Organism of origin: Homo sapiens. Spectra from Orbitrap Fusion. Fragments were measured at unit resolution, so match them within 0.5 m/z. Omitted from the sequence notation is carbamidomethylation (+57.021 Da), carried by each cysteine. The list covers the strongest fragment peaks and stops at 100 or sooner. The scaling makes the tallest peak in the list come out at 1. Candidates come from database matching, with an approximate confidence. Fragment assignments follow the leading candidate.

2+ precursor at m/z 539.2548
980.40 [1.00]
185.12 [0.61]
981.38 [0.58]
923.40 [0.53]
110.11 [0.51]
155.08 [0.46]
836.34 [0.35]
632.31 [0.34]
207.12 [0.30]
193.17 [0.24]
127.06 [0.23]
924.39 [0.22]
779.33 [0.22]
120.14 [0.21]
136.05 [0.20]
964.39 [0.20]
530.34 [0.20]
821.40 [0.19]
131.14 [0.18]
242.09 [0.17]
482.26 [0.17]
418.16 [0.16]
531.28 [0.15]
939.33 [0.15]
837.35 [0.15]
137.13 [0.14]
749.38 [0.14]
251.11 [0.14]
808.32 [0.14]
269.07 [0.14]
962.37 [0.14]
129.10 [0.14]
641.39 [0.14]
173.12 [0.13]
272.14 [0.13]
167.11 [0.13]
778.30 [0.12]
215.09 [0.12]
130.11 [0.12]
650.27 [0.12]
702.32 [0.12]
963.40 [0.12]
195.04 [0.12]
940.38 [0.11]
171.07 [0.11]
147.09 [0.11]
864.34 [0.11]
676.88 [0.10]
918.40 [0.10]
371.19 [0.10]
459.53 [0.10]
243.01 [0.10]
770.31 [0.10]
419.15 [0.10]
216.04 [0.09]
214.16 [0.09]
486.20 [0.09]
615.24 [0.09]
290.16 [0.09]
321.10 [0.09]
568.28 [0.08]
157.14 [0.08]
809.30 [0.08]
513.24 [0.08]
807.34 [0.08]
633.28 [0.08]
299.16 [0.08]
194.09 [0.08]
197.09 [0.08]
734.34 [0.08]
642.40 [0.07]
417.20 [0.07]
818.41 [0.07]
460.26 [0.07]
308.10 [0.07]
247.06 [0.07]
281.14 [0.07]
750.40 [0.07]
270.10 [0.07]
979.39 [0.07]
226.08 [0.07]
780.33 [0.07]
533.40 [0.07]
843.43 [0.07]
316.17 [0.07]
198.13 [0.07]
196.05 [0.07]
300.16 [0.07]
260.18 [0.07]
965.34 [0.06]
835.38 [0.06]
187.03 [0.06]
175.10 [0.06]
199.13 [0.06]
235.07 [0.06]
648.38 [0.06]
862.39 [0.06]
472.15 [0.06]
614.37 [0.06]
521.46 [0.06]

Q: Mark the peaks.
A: 120.14 (immonium F); 127.06 (a2); 155.08 (b2); 167.11 (y1-H2O); 185.12 (y1); 214.16 (a3); 242.09 (b3); 281.14 (b4-H2O); 316.17 (y2); 417.20 (y3); 513.24 (y4-H2O); 530.34 (precursor-H2O 2+); 531.28 (y4); 614.37 (y5-H2O); 615.24 (y5-NH3); 632.31 (y5); 734.34 (a8); 779.33 (y6); 780.33 (y6 M+1); 818.41 (y7-H2O); 836.34 (y7); 837.35 (y7 M+1); 923.40 (y8); 924.39 (y8 M+1); 962.37 (y9-H2O); 980.40 (y9); 981.38 (y9 M+1)

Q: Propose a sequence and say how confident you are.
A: PGSGFTNTMR(+10)
Confidence: 99%

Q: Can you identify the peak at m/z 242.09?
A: For m/z 242.09, the assignment is b3: the first 3 residues (PGS), charge 1+.

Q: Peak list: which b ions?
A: b2 and b3.

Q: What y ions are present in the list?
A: y1, y2, y3, y4, y5, y6, y7, y8 and y9.

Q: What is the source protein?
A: Pyruvate kinase PKM (PKM, P14618), residues 517 to 526.